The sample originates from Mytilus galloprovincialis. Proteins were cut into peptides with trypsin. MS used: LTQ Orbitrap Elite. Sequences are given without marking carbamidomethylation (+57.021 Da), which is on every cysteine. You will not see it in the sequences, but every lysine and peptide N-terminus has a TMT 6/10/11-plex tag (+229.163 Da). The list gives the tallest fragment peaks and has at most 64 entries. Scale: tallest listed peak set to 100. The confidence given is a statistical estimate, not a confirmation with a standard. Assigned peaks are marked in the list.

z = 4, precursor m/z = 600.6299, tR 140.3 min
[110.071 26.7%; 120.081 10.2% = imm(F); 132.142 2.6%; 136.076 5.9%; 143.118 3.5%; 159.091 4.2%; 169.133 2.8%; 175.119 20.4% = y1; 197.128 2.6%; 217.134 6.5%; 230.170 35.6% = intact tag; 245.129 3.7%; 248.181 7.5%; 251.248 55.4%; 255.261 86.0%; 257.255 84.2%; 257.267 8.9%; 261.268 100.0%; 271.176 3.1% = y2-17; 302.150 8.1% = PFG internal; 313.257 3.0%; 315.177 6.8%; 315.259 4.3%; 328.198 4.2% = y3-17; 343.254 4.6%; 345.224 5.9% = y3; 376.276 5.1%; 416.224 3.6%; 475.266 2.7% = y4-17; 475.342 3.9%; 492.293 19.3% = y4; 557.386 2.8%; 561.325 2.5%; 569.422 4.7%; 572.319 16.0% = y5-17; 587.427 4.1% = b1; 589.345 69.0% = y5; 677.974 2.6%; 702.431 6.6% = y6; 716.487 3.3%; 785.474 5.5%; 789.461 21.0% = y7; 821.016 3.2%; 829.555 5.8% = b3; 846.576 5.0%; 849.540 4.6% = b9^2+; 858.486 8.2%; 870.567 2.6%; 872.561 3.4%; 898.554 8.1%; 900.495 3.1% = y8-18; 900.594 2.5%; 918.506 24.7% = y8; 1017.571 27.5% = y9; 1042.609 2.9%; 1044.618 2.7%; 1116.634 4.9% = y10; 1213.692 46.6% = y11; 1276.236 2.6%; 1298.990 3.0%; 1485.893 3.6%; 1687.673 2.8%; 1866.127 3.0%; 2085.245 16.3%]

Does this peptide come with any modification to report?
None to report.

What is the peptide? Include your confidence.
1. KLEKPVVESLPFGLR (confidence 99%)

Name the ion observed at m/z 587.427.
The ion b1 accounts for m/z 587.427: the first residue (K), charge 1+.